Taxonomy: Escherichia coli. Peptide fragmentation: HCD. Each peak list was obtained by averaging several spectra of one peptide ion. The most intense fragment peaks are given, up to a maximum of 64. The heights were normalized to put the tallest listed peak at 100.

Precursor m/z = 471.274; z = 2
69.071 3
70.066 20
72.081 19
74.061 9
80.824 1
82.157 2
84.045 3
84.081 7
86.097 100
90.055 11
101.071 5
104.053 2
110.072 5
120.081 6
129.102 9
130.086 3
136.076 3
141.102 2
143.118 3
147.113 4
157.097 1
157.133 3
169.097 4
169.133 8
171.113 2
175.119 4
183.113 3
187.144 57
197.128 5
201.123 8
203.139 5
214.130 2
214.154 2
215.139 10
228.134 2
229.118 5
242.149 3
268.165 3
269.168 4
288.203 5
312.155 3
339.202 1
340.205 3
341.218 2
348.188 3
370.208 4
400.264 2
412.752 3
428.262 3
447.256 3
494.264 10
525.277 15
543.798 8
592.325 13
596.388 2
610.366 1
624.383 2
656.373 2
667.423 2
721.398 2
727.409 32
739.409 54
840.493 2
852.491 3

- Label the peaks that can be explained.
  y1 +A 90.055, y2 +I 203.139, y7 727.409, y8 +L 840.493, b2 +TL 215.139, b4 +GR 428.262, b6 +PV 624.383, b7 +D 739.409, b7++ 370.208, b8 +I 852.491, b2-H2O 197.128, b7-H2O 721.398, a1 74.061, a2 187.144, a4 400.264, a6 596.388, int. LG-CO 143.118, int. LG 171.113, int. DI-CO 201.123, int. GR 214.130, int. DI 229.118, int. PVD 312.155, imm P 70.066, imm V 72.081, imm L/I 86.097

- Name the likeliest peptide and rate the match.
  TLGRPVDIA
Probability: 99%